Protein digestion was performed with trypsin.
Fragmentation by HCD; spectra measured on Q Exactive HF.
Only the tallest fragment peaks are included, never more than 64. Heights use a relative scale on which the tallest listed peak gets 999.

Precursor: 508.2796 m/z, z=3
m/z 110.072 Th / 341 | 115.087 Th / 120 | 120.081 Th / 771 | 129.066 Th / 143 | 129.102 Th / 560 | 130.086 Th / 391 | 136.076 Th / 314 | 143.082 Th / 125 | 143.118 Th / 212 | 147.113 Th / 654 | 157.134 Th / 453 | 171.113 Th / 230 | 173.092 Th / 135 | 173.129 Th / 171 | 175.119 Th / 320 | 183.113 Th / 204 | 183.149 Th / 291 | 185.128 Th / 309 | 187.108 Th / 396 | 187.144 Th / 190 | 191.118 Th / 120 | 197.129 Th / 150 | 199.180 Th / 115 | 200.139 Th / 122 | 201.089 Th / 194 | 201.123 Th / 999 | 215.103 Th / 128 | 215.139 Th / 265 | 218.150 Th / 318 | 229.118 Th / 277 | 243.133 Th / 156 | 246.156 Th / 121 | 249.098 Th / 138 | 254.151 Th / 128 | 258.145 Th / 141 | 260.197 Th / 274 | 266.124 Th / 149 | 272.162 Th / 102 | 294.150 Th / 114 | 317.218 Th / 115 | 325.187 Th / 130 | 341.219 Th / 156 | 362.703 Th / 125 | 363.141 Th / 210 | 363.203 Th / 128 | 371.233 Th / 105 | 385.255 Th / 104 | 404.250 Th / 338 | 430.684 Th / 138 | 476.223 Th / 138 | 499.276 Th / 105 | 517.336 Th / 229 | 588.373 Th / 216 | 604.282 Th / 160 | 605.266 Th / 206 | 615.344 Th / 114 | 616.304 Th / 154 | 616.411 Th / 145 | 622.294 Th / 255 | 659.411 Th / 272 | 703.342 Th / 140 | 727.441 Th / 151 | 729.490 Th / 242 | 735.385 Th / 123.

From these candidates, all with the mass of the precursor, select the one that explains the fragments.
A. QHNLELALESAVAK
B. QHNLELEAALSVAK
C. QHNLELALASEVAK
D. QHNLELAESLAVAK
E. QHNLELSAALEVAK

The answer is B, QHNLELEAALSVAK. A count of matched b and y ions gives 6 for A, 10 for B, 6 for C, 7 for D and 6 for E.

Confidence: very strong
Peak identities:
147.113 → y1
218.150 → y2
317.218 → y3
404.250 → y4
517.336 → y5
588.373 → y6
659.411 → y7
266.124 → b2
622.294 → b5
735.385 → b6
129.102 → y1-H2O
130.086 → y1-NH3
200.139 → y2-H2O
201.123 → y2-NH3
249.098 → b2-NH3
363.141 → b3-NH3
476.223 → b4-NH3
604.282 → b5-H2O
605.266 → b5-NH3
254.151 → internal ALS-H2O
258.145 → internal SVA
272.162 → internal ALS
110.072 → imm. H